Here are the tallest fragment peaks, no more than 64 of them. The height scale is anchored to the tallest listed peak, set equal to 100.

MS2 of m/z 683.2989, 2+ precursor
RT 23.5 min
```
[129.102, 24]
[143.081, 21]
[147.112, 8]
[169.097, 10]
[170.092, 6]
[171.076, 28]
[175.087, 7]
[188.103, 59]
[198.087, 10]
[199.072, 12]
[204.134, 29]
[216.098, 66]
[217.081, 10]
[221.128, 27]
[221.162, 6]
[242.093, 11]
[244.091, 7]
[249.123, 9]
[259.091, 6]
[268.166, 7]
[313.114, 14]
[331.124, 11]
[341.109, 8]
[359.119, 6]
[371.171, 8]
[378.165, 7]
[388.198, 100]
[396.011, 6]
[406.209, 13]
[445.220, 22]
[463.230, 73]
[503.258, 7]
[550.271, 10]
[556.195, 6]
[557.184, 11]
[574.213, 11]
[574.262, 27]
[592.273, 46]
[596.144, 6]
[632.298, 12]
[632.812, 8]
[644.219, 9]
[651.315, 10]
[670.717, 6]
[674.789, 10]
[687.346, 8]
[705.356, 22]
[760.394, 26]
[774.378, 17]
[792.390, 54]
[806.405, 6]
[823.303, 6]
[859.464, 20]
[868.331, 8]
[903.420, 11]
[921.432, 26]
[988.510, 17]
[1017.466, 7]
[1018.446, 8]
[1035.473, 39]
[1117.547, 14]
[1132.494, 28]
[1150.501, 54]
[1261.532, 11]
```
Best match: NTDNESLEGW[Oxidation]GK - 0.90
Modified residues: oxidation on W10
Chemical formula: C56H84N16O24
Precursor error: -0.9 ppm
Share of listed intensity explained: 73%
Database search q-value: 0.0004
Assignments: 129.102: y1-H2O, 147.112: y1, 188.103: a2, 198.087: b2-H2O, 199.072: b2-NH3, 204.134: y2, 216.098: b2, 217.081: int(TD), 244.091: int(NE), 313.114: b3-H2O, 331.124: b3, 341.109: int(DNE-H2O), 359.119: int(DNE), 388.198: y3-H2O, 406.209: y3, 445.220: y4-H2O, 463.230: y4, 556.195: b5-H2O, 557.184: b5-NH3, 574.213: b5, 574.262: y5-H2O, 592.273: y5, 644.219: b6-NH3, 674.789: precursor-NH3^2, 687.346: y6-H2O, 705.356: y6, 774.378: y7-H2O, 792.390: y7, 903.420: y8-H2O, 921.432: y8, 1017.466: y9-H2O, 1018.446: y9-NH3, 1035.473: y9, 1132.494: y10-H2O, 1150.501: y10

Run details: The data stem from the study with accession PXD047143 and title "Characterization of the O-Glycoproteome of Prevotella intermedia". Organism: Prevotella intermedia ATCC 25611 = DSM 20706. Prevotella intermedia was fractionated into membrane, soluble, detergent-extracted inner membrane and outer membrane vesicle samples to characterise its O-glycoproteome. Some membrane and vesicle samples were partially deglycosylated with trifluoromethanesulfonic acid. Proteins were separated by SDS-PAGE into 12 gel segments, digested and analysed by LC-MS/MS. Recorded for this sample: strain: ATCC 25611. Peptides were generated by digestion with trypsin. The instrument was Orbitrap Fusion Lumos.